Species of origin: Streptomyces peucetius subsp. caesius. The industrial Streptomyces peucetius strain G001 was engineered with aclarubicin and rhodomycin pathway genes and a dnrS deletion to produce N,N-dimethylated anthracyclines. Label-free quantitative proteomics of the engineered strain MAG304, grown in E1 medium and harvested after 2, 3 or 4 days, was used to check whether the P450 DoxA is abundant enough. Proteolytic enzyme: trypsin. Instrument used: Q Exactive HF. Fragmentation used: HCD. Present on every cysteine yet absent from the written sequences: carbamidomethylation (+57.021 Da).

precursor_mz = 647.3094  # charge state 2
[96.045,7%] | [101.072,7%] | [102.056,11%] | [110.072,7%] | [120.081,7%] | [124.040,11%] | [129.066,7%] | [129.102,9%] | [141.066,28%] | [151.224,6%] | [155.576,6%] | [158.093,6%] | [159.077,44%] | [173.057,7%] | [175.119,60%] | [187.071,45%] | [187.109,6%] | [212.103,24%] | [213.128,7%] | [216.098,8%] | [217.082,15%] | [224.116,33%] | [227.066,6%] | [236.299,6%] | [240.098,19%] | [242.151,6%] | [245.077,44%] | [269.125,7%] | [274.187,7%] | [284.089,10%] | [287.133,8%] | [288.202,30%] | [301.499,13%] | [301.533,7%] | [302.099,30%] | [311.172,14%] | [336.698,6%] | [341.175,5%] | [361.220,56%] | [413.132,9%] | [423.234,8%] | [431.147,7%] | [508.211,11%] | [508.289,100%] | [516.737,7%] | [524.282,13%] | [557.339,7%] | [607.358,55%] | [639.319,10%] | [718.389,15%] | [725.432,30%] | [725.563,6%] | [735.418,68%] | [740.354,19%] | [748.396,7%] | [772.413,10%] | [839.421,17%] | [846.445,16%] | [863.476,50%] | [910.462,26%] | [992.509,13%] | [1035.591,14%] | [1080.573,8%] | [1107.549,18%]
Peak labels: y1 (175.119), y2 (274.187), y3 (361.220), y4 (508.289), y5 (607.358), y6 (735.418), y7 (863.476), y8 (992.509), y9 (1107.549), b2 (187.071), b3 (302.099), b4 (431.147), y1-NH3 (158.093), y6-NH3 (718.389), y7-NH3 (846.445), y7-H2O^2+ (423.234), b3-H2O (284.089), b4-H2O (413.132), a2 (159.077), internal-SV (187.109), internal-EN[Deamidated]-CO (217.082), internal-EN[Deamidated]-H2O (227.066), internal-EN[Deamidated] (245.077), Imm-Q (101.072), Imm-E (102.056), Imm-F (120.081)
Candidates:
1. GEN[Deamidated]EQQVFSVR (0.99)
Modified residues: deamidation on N3; Chemical formula: C54H84N16O21; Error: +3.5 ppm; Matched intensity: 61%; Protein match: YbjN domain-containing protein (OGH68_19580, A0ABY6I9Q7); Location: 68-78; Species: Streptomyces peucetius; Order not shown by the fragments: G1-E2